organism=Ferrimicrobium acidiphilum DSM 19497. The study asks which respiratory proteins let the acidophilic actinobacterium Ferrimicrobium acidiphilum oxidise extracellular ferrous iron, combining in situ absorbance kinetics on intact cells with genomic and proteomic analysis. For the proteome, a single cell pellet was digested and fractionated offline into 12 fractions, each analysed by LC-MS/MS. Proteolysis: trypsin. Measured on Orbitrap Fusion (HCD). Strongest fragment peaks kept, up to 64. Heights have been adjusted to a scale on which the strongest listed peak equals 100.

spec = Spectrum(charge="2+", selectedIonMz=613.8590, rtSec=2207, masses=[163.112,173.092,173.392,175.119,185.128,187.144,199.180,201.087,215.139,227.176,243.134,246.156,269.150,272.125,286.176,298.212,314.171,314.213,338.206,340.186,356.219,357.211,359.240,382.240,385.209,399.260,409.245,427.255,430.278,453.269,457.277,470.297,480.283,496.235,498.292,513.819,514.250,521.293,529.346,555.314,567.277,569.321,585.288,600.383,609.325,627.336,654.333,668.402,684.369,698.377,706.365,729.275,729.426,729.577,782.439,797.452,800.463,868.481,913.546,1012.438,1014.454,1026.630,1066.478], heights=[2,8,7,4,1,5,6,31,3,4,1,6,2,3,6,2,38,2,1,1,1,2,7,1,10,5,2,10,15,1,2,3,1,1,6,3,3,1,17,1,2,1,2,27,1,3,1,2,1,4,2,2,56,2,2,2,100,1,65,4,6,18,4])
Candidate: AQ[Deamidated]ILAEAVALAR - near certain
Mods: deamidation on Q2 | Chemical formula: C54H95N15O17 | Monoisotopic mass: 1225.7030 Da | Precursor error: +0.3 ppm | Share of listed intensity explained: 88% | Bonds covered: 10 of 11 | Protein: Probable cytosol aminopeptidase (pepA, A0A0D8FY16) | Location: 132-143 | Protein's organism: Ferrimicrobium acidiphilum
Matched peaks: 175.119 [y1] | 246.156 [y2] | 359.240 [y3] | 430.278 [y4] | 529.346 [y5] | 600.383 [y6] | 729.426 [y7] | 800.463 [y8] | 913.546 [y9] | 457.277 [y9++] | 1026.630 [y10] | 513.819 [y10++] | 201.087 [b2] | 314.171 [b3] | 427.255 [b4] | 498.292 [b5] | 627.336 [b6] | 698.377 [b7] | 868.481 [b9] | 409.245 [b4-H2O] | 480.283 [b5-H2O] | 609.325 [b6-H2O] | 173.092 [a2] | 286.176 [a3] | 399.260 [a4] | 470.297 [a5] | 185.128 [internal LA] | 199.180 [internal IL-CO] | 215.139 [internal Q[Deamidated]I-CO] | 227.176 [internal IL] | 243.134 [internal Q[Deamidated]I] | 272.125 [internal AEA] | 298.212 [internal ILA] | 356.219 [internal Q[Deamidated]IL] | 385.209 [internal LAEA]